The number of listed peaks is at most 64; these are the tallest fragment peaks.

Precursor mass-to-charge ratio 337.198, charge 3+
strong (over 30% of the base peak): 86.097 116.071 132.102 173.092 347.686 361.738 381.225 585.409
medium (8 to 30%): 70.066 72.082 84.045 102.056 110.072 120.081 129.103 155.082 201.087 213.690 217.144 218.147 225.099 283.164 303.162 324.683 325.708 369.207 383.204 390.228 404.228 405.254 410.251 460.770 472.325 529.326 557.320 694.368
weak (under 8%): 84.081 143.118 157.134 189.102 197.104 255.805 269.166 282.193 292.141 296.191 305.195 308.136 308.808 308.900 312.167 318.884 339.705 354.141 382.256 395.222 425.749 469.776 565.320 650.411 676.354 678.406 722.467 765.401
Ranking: {"AESHLRAIL": "very high"}
Modified residues: none | Calculated mass: 1008.5716 Da | Bond coverage: 8 of 8 | Species: Homo sapiens | Order not fixed by the main ion series: none
Fragment assignments: y1 +L = 132.102, y4 +RAI = 472.325, y5 +L = 585.409, y6 +H = 722.467, y6^2 = 361.738, y7^2 +S = 405.254, y8^2 +E = 469.776, b2 +AE = 201.087, b6 = 694.368, b6^2 = 347.686, b7 +A = 765.401, b7^2 = 383.204, y8-H2O^2 = 460.770, b6-H2O = 676.354, a2 = 173.092, int SH-CO = 197.104, int SH = 225.099, int ESH = 354.141, Imm-E-H2O = 84.045, Imm-L/I = 86.097, Imm-E = 102.056, Imm-H = 110.072

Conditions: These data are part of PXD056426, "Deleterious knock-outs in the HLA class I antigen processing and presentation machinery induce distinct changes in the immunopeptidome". Sampled organism(s): Homo sapiens. Sample conditions: strain: HAP1; material: cultured cells; extract: HLA class I immunopeptides (W6/32 immunoprecipitation). Take into account that no protease digestion was applied to these peptides. For these measurements the instrument was Q Exactive HF and fragmentation was done by HCD.